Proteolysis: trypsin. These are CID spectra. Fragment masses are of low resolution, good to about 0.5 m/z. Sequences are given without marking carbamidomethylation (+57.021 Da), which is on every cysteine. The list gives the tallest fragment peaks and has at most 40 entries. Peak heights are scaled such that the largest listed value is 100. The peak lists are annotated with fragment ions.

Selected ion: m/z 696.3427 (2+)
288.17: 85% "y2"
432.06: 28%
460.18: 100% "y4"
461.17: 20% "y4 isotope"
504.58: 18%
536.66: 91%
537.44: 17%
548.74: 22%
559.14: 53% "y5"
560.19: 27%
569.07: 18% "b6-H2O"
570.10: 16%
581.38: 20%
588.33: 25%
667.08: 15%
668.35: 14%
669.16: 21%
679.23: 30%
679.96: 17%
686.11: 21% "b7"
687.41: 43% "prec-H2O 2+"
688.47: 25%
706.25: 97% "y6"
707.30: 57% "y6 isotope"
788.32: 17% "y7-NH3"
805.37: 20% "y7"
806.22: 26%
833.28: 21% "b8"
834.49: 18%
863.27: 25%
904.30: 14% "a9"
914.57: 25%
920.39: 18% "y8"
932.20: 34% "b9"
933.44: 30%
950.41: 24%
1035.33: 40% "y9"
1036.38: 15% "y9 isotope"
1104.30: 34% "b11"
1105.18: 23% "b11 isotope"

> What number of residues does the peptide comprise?
It contains 13 residues.

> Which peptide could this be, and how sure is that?
1. IGGEDDVFVGDIR (prob. 99%)

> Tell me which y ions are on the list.
y2, y4, y5, y6, y7, y8 and y9.